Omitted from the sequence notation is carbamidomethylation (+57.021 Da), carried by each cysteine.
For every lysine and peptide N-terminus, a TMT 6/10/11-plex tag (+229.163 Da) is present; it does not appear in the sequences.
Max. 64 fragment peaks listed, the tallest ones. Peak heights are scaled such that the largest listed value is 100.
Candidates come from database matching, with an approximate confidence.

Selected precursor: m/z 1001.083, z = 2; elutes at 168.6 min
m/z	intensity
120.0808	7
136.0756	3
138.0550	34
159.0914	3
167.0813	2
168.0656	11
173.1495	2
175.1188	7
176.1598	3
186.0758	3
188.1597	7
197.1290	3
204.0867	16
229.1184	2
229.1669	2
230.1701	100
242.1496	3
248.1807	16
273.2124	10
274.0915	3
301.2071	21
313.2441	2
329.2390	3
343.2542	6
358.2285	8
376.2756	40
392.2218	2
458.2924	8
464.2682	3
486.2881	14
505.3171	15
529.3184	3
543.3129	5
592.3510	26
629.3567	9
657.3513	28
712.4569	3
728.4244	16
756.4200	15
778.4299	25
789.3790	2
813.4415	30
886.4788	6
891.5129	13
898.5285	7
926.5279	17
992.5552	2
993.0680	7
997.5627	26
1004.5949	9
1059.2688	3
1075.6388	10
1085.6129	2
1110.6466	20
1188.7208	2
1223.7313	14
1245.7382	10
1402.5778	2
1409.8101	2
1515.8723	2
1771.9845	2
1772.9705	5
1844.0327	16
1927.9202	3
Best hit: AGQGNVGLALLWSEK, very strong
Modified residues: only the fixed ones | Molecular formula: C85[13C]8H151N21[15N]2O25 | Calculated monoisotopic mass: 2000.1461 Da | Share of listed intensity explained: 73% | Backbone bonds with an ion: 14 of 14 | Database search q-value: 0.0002 | Protein: Iron-sulfur cluster assembly factor IBA57, mitochondrial (IBA57, Q5T440) | Protein positions: 312-326 | Protein's organism: Homo sapiens | Precursor neutral mass: 2000.151 Da
Ions assigned:
  376.2756 y1 +K
  505.3171 y2 +E
  592.3510 y3 +S
  778.4299 y4 +W
  891.5129 y5 +L
  1004.5949 y6 +L
  1075.6388 y7 +A
  1188.7208 y8 +L
  1245.7382 y9 +G
  1515.8723 y12 +GNV
  301.2071 b1 +A
  358.2285 b2 +G
  486.2881 b3 +Q
  543.3129 b4 +G
  657.3513 b5 +N
  756.4200 b6 +V
  813.4415 b7 +G
  926.5279 b8 +L
  997.5627 b9 +A
  1110.6466 b10 +L
  1223.7313 b11 +L
  1409.8101 b12 +W
  529.3184 y7-18^2+
  273.2124 a1
  458.2924 a3
  629.3567 a5
  728.4244 a6
  898.5285 a8
  242.1496 int(GLA)
  159.0914 Imm-W
  230.1701 whole tag

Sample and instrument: Material from Homo sapiens was analysed. The digestion used trypsin. Mass spectrometer Q Exactive, fragmentation HCD.